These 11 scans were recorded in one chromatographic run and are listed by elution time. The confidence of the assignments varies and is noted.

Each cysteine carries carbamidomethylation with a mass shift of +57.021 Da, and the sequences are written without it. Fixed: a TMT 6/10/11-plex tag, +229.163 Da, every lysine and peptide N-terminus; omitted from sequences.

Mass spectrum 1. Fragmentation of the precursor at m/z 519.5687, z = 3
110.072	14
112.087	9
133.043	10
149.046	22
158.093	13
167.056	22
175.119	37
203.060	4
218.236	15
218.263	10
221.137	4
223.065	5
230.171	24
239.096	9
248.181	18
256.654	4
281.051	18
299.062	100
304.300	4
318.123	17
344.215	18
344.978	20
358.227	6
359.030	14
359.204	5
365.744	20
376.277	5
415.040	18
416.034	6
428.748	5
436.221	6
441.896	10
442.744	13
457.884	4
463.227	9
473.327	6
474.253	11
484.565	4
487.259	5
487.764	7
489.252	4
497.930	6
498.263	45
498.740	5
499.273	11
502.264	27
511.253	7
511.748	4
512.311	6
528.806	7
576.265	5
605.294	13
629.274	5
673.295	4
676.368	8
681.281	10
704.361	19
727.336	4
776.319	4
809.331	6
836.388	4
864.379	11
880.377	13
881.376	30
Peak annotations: -
What it could be: none found

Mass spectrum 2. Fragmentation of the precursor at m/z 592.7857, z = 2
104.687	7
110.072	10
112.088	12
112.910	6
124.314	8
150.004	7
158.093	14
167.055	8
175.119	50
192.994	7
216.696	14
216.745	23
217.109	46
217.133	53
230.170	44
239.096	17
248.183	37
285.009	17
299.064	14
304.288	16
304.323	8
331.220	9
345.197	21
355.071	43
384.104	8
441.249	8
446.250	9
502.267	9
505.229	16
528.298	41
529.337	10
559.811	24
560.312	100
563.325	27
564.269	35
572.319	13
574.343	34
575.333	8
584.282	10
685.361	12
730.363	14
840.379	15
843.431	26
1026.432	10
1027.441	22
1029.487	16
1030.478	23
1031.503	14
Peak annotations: -
What it could be: unknown

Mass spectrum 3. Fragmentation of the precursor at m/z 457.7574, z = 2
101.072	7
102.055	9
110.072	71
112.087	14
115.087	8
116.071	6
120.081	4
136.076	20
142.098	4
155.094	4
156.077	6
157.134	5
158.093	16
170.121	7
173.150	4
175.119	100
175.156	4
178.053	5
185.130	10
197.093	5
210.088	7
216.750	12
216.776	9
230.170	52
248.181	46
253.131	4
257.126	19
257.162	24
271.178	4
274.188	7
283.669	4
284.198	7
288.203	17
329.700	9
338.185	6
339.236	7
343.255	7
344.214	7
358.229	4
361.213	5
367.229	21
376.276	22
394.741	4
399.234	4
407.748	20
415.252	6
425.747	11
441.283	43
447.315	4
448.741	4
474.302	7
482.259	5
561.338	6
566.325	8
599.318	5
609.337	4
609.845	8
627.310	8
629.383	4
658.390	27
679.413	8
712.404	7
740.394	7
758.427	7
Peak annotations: -
What it could be: no reliable match

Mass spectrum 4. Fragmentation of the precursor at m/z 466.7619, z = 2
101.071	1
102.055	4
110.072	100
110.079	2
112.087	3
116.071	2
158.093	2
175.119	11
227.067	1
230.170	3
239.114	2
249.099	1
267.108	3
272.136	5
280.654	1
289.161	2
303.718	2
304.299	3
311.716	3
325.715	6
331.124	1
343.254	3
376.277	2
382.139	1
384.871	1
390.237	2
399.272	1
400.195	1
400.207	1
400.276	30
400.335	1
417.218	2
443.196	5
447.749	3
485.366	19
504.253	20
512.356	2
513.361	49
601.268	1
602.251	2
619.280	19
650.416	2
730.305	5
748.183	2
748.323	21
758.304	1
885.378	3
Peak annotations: -
What it could be: none found
Seems to contain ions of: LGIHEDSQNR (3+, m/z 466.58): y1 175.119, y2 289.161, b2 400.276, y3 417.218, y4 504.253, b3 513.361, y5 619.280, b4 650.416, y6 748.323, y7 885.378

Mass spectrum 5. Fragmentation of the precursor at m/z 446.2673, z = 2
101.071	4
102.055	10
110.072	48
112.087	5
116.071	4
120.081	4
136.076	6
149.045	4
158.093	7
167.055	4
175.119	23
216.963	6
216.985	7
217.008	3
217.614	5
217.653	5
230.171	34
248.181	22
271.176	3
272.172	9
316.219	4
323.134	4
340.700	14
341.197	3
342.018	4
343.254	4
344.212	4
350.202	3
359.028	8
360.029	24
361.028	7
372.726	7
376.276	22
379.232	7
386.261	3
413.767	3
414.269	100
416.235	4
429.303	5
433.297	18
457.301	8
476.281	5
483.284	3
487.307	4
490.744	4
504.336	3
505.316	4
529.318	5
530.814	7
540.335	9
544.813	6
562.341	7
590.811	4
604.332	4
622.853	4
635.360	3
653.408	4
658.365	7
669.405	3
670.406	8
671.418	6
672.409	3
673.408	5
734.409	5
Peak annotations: -
What it could be: unknown

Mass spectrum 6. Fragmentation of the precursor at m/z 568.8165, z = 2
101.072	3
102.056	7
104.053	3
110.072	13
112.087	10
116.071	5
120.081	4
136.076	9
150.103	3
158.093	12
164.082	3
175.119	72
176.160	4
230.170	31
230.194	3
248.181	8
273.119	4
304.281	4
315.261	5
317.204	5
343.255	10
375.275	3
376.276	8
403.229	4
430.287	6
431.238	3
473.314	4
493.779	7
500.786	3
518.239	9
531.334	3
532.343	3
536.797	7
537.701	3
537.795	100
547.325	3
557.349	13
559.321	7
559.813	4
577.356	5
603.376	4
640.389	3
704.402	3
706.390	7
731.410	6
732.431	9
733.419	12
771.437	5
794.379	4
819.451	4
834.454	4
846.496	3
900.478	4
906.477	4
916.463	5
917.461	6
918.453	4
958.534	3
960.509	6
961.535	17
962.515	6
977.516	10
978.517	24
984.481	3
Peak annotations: immonium Q 101.072, immonium E 102.056, immonium R-NH3 112.087, immonium F 120.081, y1-NH3 158.093, y1 175.119, intact tag 230.170, a1 315.261, b1 343.255, b2 430.287, y3 431.238, precursor-H2O^2 559.813, b3 577.356, y6 794.379, b5 834.454, b6 962.515
What it could be:
#1 LSFEQQR, 80%

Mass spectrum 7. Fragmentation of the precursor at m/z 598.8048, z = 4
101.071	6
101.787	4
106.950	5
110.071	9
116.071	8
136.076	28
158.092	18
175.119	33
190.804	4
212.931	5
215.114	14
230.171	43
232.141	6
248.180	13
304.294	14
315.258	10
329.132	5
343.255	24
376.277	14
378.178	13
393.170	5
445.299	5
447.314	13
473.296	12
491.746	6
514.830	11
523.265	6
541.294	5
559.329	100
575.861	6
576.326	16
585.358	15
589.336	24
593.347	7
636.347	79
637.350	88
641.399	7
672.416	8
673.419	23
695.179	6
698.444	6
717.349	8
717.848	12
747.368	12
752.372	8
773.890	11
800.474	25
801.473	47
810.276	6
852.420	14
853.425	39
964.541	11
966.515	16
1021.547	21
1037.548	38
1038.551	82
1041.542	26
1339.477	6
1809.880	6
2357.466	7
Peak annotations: -
What it could be: no peptide assigned
Seems to contain ions of: LTDIQYGR (2+, m/z 597.84): y1 175.119, y2 232.141, y4 523.265, b3 559.329, y5 636.347, b4 672.416, b5 800.474, y7 852.420

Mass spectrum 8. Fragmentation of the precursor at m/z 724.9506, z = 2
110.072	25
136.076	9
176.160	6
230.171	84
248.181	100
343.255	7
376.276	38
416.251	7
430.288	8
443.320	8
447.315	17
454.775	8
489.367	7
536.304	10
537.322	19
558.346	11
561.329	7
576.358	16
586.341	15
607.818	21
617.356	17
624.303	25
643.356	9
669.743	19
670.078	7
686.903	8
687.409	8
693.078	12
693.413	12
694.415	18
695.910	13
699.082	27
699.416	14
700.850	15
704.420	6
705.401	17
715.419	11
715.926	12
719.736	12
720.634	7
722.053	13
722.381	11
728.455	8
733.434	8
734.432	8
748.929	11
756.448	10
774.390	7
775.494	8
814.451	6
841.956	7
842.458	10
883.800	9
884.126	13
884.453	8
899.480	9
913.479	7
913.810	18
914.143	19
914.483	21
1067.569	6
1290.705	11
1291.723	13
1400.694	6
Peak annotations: intact tag 230.171, y1 376.276, b2 430.288, b3 561.329, y6 775.494
What it could be:
#1 TVMLGTAAVK, 50%

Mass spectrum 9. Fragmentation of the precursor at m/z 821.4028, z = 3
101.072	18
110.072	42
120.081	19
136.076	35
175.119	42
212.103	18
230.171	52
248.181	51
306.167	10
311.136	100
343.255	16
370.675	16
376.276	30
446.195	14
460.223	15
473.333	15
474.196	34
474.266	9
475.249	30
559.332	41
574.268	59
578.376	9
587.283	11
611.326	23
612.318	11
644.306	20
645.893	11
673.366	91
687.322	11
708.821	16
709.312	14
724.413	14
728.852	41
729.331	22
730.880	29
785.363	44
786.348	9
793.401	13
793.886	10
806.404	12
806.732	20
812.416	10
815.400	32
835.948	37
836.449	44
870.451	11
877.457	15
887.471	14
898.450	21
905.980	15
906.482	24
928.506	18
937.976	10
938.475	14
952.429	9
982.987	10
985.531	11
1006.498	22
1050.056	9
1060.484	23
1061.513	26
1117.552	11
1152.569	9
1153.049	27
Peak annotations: -
What it could be: unidentified

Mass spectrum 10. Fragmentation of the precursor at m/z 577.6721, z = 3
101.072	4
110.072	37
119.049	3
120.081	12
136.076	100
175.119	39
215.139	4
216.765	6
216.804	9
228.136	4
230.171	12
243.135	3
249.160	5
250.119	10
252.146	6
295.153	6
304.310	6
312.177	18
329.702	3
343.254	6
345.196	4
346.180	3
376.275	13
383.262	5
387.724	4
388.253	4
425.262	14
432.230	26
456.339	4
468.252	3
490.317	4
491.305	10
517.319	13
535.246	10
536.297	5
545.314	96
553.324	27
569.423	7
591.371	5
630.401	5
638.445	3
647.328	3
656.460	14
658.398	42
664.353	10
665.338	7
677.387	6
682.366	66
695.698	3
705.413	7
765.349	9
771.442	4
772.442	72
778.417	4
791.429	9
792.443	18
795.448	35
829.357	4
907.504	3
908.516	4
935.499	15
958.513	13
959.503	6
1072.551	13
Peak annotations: immonium H 110.072, immonium F 120.081, intact tag 230.171, b1 343.254, y1 376.275, b5-H2O^2 388.253, b2 456.339, y2 491.305, b3 569.423, b4-H2O 638.445, b4 656.460, y3 677.387, y4 791.429
What it could be:
#1 ILLSHFNWDK, 90%
Calculated monoisotopic mass: 1729.9921 Da
Order taken from the database: H5-F6
Probable second peptide in the scan: IFTNSLM[Oxidation]FGTSDR (3+, m/z 578.63): y1 175.119, y5 535.246, b3 591.371, b4 705.413, b5 792.443, y7 829.357

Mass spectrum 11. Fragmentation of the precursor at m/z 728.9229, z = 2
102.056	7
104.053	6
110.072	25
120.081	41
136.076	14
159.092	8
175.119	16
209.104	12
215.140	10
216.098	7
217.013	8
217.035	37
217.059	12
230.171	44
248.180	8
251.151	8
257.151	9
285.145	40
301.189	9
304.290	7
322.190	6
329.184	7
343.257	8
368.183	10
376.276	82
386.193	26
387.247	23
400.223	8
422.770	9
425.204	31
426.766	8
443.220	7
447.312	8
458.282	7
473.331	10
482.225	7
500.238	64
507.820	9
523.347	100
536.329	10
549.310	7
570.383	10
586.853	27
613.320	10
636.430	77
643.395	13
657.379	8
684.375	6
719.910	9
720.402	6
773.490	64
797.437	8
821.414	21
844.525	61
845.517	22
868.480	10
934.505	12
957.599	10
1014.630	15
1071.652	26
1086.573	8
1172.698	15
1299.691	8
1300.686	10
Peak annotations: -
What it could be: not identified

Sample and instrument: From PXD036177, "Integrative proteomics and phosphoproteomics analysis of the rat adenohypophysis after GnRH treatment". Sample: Rattus norvegicus. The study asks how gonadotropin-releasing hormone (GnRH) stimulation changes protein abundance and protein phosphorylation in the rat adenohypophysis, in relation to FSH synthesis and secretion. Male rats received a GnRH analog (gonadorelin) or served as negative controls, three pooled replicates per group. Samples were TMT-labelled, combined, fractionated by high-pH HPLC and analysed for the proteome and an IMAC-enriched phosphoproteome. Sample conditions: material: adenohypophysis; multiplexed conditions: negative control and GnRH (gonadorelin) treated. Protease: trypsin. Note that the data were acquired on Q Exactive HF with HCD fragmentation.